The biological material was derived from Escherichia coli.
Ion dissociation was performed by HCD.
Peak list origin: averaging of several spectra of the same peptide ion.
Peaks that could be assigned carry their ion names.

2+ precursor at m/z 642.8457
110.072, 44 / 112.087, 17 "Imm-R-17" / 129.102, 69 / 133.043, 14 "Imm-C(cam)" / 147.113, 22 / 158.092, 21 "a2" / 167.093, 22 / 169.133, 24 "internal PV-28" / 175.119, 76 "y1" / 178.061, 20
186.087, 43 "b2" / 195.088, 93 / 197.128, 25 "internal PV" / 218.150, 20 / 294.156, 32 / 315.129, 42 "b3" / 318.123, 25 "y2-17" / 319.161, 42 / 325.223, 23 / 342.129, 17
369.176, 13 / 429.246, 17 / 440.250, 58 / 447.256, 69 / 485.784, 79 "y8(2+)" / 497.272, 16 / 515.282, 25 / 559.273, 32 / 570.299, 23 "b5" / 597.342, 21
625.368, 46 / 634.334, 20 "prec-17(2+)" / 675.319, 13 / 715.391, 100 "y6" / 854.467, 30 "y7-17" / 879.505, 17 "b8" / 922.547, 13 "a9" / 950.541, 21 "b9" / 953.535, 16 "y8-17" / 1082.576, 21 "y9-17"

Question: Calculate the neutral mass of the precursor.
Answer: First m/z − 1.00728, then × 2: 1283.677 Da.

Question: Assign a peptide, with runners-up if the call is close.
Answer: ANEVRPVLAC(cam)R [99%]

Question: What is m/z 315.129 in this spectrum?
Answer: What appears at m/z 315.129 is b3, namely the first 3 residues (ANE), charge 1+.

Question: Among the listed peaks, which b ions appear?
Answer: b2, b3, b5, b8 and b9.

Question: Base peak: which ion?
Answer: Identity of m/z 715.391: y6 - the last 6 residues (PVLACR), charge 1+.